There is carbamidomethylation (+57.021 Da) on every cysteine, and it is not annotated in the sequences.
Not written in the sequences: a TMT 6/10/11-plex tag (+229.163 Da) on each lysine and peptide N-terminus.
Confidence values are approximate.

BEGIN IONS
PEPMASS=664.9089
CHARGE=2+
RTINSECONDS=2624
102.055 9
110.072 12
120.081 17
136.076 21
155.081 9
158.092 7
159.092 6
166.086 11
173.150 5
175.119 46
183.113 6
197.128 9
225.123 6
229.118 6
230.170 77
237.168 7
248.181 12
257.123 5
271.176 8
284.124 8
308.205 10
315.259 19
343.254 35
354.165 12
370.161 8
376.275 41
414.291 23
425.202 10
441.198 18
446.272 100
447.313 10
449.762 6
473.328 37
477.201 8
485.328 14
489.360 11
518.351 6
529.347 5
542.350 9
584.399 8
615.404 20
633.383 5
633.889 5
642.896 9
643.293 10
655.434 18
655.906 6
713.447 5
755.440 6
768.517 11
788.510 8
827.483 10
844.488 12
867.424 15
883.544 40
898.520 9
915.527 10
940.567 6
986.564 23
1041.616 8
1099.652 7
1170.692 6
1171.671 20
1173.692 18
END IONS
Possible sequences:
- LAAGLIDGTIR (confidence 99%)
Modified residues: only the fixed ones
Explained intensity: 50%
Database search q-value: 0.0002
Precursor neutral mass: 1327.803 Da
Order not fixed by the main ion series: none
Marked peaks: 158.092 (y1-NH3); 175.119 (y1); 229.118 (internal ID); 230.170 (intact tag); 271.176 (y2-NH3); 315.259 (a1); 343.254 (b1); 414.291 (b2); 446.272 (y4); 485.328 (b3); 542.350 (b4); 655.434 (b5); 655.906 (parent-H2O^2+); 768.517 (b6); 844.488 (y8); 883.544 (b7); 915.527 (y9); 940.567 (b8); 986.564 (y10); 1041.616 (b9)

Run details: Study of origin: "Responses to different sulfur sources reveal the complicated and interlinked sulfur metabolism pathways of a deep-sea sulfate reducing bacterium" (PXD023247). Sample organism: Oceanidesulfovibrio marinus. Sample details: run type: fraction series; strain: CS1; material: cells. Enzymatic digestion was performed using trypsin. Instrument: Q Exactive Plus, HCD.